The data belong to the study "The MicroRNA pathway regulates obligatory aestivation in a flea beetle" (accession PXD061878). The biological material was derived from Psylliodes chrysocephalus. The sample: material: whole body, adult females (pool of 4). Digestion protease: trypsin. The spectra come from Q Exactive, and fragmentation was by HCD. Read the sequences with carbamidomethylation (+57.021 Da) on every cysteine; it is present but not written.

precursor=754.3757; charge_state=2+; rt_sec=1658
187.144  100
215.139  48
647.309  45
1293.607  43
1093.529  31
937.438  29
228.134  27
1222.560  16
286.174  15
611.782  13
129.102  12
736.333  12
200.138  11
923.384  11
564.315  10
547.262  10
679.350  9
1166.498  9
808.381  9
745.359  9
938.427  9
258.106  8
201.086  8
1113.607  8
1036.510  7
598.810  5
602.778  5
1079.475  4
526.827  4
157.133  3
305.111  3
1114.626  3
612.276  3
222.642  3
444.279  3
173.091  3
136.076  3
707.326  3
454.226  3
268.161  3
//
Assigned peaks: 564.315: y4+; 679.350: y5+ +D; 808.381: y6+ +E; 937.438: y7+ +E; 1036.510: y8+ +V; 1093.529: y9+ +G; 547.262: y9++; 1222.560: y10+ +E; 611.782: y10++; 1293.607: y11+ +A; 647.309: y11++; 215.139: b2+ +TI; 286.174: b3+ +A; 129.102: y1-H2O+; 602.778: y10-H2O++; 268.161: b3-H2O+; 454.226: b5-H2O+; 187.144: a2+; 745.359: prec-H2O++; 173.091: internal AE-CO; 201.086: internal AE; 258.106: internal AEG
Top candidate: TIAEGVEEDFNRK
Posterior probability: 0.99
Formula: C64H102N18O24; Precursor mass error: +3.6 ppm; Bonds covered: 8 of 12; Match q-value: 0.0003; Taxon: Psylliodes chrysocephalus; Measured neutral mass: 1506.737 Da